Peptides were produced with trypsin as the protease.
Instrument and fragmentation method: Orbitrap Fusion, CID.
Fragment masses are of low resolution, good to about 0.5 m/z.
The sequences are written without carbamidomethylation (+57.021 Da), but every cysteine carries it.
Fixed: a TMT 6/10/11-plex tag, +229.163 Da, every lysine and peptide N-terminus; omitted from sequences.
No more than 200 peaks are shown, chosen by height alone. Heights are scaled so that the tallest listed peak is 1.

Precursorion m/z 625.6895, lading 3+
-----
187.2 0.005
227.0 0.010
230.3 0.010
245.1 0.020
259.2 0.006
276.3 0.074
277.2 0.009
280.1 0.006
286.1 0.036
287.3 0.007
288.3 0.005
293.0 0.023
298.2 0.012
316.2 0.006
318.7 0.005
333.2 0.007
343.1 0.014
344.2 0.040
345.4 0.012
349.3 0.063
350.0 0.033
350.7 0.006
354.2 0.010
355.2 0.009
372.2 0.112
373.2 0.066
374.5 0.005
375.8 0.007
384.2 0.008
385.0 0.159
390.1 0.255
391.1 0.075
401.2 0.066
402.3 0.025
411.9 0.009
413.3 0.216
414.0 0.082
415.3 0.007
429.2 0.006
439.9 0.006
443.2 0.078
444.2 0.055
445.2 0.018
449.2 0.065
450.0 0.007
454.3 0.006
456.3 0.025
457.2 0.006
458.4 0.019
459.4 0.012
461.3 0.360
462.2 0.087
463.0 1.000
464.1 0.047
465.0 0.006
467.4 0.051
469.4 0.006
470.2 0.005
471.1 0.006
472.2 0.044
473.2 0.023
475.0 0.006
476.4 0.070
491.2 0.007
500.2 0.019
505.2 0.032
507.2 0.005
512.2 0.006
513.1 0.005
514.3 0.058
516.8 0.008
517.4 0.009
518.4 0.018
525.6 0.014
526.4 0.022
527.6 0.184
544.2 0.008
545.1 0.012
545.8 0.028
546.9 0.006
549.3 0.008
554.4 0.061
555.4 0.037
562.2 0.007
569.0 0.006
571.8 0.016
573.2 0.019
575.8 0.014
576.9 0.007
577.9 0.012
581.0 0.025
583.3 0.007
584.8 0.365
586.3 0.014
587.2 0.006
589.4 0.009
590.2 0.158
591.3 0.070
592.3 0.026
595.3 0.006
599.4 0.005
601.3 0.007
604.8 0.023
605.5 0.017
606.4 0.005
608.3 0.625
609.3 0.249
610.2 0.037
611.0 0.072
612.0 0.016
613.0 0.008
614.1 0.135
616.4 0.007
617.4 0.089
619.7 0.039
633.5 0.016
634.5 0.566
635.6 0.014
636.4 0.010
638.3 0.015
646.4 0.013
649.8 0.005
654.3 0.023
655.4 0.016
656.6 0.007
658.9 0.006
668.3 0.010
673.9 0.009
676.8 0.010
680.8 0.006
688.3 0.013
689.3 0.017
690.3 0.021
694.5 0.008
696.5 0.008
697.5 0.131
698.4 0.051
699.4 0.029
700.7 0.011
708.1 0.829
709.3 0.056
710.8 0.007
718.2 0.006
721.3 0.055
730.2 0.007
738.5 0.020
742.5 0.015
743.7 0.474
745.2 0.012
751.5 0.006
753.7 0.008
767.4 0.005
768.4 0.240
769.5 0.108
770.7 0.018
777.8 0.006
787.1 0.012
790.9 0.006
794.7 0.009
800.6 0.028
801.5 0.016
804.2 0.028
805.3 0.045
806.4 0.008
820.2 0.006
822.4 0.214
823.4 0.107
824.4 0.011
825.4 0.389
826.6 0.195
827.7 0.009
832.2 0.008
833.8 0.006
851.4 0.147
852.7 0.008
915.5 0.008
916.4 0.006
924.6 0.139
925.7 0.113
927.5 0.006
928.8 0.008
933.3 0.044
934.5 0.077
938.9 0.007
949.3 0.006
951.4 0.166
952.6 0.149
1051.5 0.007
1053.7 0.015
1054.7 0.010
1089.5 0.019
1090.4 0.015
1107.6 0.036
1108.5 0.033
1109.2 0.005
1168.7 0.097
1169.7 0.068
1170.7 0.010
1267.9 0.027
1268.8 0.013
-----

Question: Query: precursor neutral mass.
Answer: The m/z less the proton mass (1.00728), all multiplied by 3, is 1874.047 Da.

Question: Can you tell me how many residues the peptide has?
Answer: Residue count: 15.

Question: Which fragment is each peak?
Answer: 276.3 is y2 +TR, 390.1 is y3 +N, 461.3 is y4 +A, 608.3 is y5 +F, 822.4 is y7 +DV, 951.4 is y8 +E, 476.4 is y8++, 1107.6 is y10 +GV, 554.4 is y10++, 456.3 is b2 +LL, 697.5 is b4 +QL, 768.4 is b5 +A, 385.0 is b5++, 825.4 is b6 +G, 413.3 is b6++, 924.6 is b7 +V, 463.0 is b7++, 527.6 is b8++ +E, 1168.7 is b9 +D, 584.8 is b9++, 634.5 is b10++ +V, 708.1 is b11++ +F, 743.7 is b12++ +A, 851.4 is b14++ +NT, 372.2 is y3-H2O, 443.2 is y4-H2O, 690.3 is y6-NH3, 590.2 is y11++ or y5-H2O, 391.1 is y3 iso1, 457.2 is b2 iso1, 462.2 is y4 iso1, 609.3 is y5 iso1, 698.4 is b4 iso1, 769.5 is b5 iso1, 823.4 is y7 iso1, 826.6 is b6 iso1, 1169.7 is b9 iso1

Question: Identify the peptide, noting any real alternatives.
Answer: LLQLAGVEDVFANTR (almost certain, 99%)

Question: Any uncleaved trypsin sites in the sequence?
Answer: No missed cleavages.

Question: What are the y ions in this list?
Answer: y2, y3, y4, y5, y7, y8 and y10.

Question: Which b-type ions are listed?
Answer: b2, b4, b5, b6, b7, b8, b9, b10, b11, b12 and b14.